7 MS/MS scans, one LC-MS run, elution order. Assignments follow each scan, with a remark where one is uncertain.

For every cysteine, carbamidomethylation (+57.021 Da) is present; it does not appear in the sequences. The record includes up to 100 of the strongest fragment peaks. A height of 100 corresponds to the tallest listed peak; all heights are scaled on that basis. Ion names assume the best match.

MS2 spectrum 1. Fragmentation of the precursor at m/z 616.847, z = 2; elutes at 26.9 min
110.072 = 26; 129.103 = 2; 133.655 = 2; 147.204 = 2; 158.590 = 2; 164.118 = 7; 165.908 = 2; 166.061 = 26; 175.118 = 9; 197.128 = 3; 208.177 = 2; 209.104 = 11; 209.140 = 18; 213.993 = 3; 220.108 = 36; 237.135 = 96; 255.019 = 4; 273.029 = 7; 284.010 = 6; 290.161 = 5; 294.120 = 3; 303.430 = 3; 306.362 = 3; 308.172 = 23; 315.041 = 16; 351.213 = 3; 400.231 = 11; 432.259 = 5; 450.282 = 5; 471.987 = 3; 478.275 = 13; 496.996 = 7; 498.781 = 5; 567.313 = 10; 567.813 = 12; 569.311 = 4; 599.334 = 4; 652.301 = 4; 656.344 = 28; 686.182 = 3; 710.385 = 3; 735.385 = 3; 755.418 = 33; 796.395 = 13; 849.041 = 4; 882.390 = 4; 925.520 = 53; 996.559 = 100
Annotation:
y1 +R 175.12
y4 +SAV 432.26
y5 +H 569.31
y6 +S 656.34
y7 +V 755.42
y9 +GL 925.52
y10 +A 996.56
y10²⁺ 498.78
y11²⁺ +H 567.31
b2 +VH 237.14
b3 +A 308.17
b5 +GL 478.28
b3-H2O 290.16
a2 209.14
a5 450.28
HA internal 209.10
H immonium 110.07
y11²⁺ M+1 567.81
Best hit: VHAGLVSHSAVR (99%)

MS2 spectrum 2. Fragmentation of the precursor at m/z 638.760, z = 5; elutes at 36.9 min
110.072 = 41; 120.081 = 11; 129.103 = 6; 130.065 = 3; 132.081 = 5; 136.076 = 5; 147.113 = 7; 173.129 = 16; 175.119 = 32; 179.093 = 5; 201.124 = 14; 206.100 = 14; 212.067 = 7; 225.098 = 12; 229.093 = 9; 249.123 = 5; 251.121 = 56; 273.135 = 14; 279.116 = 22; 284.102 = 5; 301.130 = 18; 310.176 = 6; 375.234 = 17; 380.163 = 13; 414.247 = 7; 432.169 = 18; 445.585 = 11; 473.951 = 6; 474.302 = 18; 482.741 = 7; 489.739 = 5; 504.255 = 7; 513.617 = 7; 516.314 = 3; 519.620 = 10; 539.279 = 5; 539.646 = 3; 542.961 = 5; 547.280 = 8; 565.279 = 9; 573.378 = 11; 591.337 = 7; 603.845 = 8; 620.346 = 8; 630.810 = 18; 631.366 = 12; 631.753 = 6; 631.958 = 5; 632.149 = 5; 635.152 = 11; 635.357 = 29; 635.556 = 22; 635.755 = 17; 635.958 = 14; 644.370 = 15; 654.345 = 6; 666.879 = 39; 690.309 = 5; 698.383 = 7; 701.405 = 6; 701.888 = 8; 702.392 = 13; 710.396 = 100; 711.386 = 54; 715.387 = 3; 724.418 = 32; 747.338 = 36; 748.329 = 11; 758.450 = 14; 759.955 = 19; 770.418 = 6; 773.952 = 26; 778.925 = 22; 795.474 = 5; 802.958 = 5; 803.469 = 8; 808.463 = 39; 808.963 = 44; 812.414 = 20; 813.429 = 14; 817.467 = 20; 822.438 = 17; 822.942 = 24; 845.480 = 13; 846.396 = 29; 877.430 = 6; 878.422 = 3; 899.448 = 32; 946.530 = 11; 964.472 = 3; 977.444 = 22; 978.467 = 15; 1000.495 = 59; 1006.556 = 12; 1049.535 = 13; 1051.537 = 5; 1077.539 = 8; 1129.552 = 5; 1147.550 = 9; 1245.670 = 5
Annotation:
y1 +R 175.12
y4 +LVE 516.31
y6 +GA 644.37
y11²⁺ 631.37
y12²⁺ +A 666.88
y13²⁺ +S 710.40
y14²⁺ +H 778.93
y14³⁺ 519.62
y15²⁺ +S 822.44
b10²⁺ 603.85
b12³⁺ +AG 445.59
b13²⁺ +L 724.42
b14²⁺ +V 773.95
b15²⁺ +S 817.47
y13-NH3²⁺ 701.89
y14-NH3²⁺ 770.42
y15-H2O²⁺ 813.43
b15-H2O²⁺ 808.46
b15-NH3²⁺ 808.96
p-H2O⁵⁺ 635.15
p-NH3⁵⁺ 635.36
SAVR internal 414.25
H immonium 110.07
p-NH3⁵⁺ M+1 635.56
p-NH3⁵⁺ M+2 635.76
p-NH3⁵⁺ M+3 635.96
y13-NH3²⁺ M+1 702.39
y15²⁺ M+1 822.94
Best hit: LARLSSWRVHAGLVSHSAVRPHQGALVER (90%)

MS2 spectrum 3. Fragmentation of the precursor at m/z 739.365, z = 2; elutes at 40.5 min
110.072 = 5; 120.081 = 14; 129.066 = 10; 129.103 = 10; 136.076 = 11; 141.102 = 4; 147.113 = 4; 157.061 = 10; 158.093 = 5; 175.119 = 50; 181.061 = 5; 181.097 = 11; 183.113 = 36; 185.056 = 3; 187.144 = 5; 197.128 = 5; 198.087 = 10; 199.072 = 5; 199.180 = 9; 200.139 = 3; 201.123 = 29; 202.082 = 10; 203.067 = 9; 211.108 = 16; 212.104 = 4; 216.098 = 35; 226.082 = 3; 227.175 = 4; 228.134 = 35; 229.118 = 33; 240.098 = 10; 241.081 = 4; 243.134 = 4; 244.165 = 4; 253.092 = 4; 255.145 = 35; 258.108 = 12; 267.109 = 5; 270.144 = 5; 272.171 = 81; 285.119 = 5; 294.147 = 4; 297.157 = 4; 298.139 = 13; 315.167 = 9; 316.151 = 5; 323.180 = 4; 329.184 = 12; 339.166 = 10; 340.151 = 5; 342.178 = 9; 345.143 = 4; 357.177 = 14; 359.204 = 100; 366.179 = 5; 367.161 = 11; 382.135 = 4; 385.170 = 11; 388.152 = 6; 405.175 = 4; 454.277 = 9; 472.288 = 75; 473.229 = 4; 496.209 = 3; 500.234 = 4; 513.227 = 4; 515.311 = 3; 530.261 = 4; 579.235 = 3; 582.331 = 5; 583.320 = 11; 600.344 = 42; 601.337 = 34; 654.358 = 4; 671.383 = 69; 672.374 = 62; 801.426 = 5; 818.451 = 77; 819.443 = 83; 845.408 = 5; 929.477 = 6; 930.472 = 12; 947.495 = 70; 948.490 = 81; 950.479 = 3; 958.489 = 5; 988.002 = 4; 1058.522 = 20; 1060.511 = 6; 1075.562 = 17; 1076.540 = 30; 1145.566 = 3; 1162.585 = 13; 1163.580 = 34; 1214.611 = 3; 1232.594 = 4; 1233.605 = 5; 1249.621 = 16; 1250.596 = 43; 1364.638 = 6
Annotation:
y1 +R 175.12
y2 +P 272.17
y3 +S 359.20
y4 +L 472.29
y5 +Q 600.34
y6 +A 671.38
y7 +F 818.45
y8 +E 947.50
y9 +Q[Deamidated] 1076.54
y11 +SS 1250.60
y12 +N 1364.64
b2 +LN 228.13
b3 +S 315.17
y1-NH3 158.09
y2-NH3 255.15
y3-NH3 342.18
y4-H2O 454.28
y5-H2O 582.33
y5-NH3 583.32
y6-NH3 654.36
y7-NH3 801.43
y8-H2O 929.48
y8-NH3 930.47
y9-H2O 1058.52
y9-NH3²⁺ 530.26
y10-H2O 1145.57
y11-H2O 1232.59
b2-NH3 211.11
b3-H2O 297.16
b3-NH3 298.14
b4-NH3 385.17
b5-H2O 513.23
a2 200.14
LS-H2O internal 183.11
LS internal 201.12
NS internal 202.08
QLS internal 329.18
F immonium 120.08
y11-H2O M+1 1233.61
Best hit: LNSSQ[Deamidated]EFAQLSPR (55%); alternatively LN[Deamidated]SSQEFAQLSPR (45%)

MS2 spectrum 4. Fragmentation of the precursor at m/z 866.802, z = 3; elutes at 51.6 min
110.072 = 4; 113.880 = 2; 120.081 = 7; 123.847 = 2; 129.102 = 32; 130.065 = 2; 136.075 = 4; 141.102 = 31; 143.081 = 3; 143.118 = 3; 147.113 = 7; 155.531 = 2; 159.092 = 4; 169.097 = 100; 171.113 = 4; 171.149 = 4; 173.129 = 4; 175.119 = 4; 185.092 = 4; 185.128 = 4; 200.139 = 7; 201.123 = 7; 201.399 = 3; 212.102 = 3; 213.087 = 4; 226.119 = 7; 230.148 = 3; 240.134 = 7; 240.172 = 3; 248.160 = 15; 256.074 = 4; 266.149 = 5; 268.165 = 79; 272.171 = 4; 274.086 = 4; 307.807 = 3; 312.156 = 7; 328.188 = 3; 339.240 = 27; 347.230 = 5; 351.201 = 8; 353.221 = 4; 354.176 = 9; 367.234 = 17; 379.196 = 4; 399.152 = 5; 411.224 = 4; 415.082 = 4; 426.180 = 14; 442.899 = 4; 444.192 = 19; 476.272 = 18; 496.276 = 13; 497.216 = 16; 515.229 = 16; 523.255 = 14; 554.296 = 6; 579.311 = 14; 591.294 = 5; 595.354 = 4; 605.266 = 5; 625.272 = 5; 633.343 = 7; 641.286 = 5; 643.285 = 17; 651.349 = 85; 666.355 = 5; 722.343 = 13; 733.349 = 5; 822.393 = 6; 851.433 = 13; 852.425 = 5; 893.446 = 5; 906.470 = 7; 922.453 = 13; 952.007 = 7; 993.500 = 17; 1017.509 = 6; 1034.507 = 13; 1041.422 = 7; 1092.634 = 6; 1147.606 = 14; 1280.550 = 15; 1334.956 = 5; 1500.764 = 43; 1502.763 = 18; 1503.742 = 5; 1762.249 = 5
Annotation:
y1 +K 147.11
y2 +T 248.16
y3 +V 347.23
y4 +E 476.27
y5 +D 591.29
y6 +M 722.34
y8 +AL 906.47
y9 +Q 1034.51
y10 +I 1147.61
y13 +PQQ 1500.76
b2 +PA 169.10
b3 +V 268.17
b4 +V 367.23
b5 +E 496.28
y1-H2O 129.10
y2-H2O 230.15
b6-H2O 579.31
a2 141.10
a3 240.17
a4 339.24
AV-CO internal 143.12
AV internal 171.11
TV-CO internal 173.13
AL internal 185.13
AK internal 200.14
TV internal 201.12
PQ internal 226.12
VVE internal 328.19
PQQ internal 354.18
PQQIQA internal 666.36
Best hit: PAVVETVTTAKPQQIQALMDEVTK selected as M+1 (90%)

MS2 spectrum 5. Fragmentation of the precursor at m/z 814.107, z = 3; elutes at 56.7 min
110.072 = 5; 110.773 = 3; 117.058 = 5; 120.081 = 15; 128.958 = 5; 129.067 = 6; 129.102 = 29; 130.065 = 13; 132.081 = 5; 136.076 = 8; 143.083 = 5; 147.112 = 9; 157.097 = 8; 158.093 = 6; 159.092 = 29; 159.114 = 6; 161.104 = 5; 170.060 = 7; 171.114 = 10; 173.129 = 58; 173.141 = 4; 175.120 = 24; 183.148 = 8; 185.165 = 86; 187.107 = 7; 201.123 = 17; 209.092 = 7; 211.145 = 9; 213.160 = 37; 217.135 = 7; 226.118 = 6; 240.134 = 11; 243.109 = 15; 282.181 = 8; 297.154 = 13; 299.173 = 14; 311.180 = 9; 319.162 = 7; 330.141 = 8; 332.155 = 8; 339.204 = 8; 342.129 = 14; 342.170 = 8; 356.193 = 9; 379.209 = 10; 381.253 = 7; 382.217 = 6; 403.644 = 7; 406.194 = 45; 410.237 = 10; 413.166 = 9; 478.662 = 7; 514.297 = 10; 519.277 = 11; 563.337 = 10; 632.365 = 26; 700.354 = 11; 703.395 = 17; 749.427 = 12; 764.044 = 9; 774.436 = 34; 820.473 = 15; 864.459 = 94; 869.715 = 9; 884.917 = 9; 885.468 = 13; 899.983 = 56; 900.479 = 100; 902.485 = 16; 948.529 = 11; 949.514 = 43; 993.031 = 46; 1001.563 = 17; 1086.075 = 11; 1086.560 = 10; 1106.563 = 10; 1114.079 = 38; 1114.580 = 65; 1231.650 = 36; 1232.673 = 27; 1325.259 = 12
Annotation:
y1 +R 175.12
y3 +GF 379.21
y5 +AL 563.34
y7 +SV 749.43
y8 +A 820.47
y9 +Q 948.53
y11 +PW 1231.65
y15²⁺ 864.46
y16²⁺ +A 899.98
y17²⁺ +V 949.51
y18²⁺ +S 993.03
y21²⁺ +GGQ 1114.08
b2 +IV 213.16
y1-NH3 158.09
a2 185.17
APG internal 226.12
GGQ internal 243.11
GGQS internal 330.14
APGR internal 382.22
F immonium 120.08
W immonium 159.09
y16²⁺ M+1 900.48
y21²⁺ M+1 1114.58
Best hit: IVGGQSVAPGRWPWQASVALGFR selected as M+1 (90%)

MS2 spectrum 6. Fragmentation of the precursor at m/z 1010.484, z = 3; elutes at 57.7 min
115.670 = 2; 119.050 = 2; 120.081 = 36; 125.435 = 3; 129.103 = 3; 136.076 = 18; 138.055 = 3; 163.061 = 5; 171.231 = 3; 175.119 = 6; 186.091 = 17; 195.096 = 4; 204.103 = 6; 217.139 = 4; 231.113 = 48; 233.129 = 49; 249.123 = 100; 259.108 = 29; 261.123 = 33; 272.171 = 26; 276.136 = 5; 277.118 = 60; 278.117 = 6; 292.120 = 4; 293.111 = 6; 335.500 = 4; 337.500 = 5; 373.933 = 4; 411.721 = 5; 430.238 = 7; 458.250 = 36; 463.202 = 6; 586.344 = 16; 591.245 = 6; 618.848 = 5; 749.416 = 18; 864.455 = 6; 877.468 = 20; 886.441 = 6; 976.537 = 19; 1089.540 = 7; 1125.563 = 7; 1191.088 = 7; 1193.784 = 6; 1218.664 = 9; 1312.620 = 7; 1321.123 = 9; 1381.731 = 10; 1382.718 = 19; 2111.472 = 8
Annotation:
y1 +R 175.12
y2 +P 272.17
y3 +W 458.25
y4 +K 586.34
y5 +Y 749.42
y6 +Q 877.47
y7 +V 976.54
y9 +EL 1218.66
y10 +Y 1381.73
b2 +EF 277.12
b2-H2O 259.11
a2 249.12
PY-CO internal 233.13
PY internal 261.12
FQ internal 276.14
EY internal 293.11
PYMA internal 463.20
F immonium 120.08
Y immonium 136.08
Best hit: EFIPYMANEYNFQYELVQYKWPR selected as M+1 (75%); alternatively EFIPYMANEYN[Deamidated]FQYELVQYKWPR (5%); alternatively none of these (20%)

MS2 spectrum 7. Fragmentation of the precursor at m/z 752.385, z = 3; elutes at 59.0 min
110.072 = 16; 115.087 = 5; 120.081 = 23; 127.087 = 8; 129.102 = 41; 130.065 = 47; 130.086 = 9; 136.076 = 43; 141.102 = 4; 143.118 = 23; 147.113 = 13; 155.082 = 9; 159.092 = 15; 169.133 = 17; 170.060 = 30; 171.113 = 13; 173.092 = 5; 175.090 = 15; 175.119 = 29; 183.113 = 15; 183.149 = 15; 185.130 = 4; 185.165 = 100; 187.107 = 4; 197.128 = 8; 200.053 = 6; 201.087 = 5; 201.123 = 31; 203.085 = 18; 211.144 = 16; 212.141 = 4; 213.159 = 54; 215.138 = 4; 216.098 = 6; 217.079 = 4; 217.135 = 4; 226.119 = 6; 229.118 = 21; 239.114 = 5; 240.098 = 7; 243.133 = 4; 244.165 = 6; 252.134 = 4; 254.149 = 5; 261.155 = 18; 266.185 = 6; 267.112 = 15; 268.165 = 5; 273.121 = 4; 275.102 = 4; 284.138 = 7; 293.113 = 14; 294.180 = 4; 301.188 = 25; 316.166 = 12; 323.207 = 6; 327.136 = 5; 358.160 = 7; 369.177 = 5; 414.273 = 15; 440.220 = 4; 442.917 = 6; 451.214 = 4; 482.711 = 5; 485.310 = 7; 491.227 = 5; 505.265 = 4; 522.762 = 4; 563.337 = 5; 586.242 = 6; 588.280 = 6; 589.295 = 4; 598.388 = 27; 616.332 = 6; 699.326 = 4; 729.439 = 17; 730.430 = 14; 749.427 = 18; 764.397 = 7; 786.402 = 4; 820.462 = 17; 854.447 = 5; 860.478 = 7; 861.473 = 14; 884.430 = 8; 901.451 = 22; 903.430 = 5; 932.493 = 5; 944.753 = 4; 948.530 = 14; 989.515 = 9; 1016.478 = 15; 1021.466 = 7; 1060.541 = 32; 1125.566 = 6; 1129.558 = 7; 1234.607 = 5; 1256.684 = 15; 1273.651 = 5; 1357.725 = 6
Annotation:
y1 +K 147.11
y2 +P 244.17
y3 +G 301.19
y4 +L 414.27
y5 +A 485.31
y6 +L 598.39
y7 +M 729.44
y8 +M 860.48
y9 +E 989.52
y10 +A 1060.54
y12 +PV 1256.68
b2 +MA 203.09
b3 +L 316.17
b6 +SGQ 588.28
y1-H2O 129.10
y1-NH3 130.09
b7-NH3 699.33
a2 175.09
Best hit: MALSGQQQGPPVAEMMLALGPK selected as M+1 (90%)

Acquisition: The sample was prepared from Homo sapiens. Cleavage enzyme: trypsin. These are HCD spectra.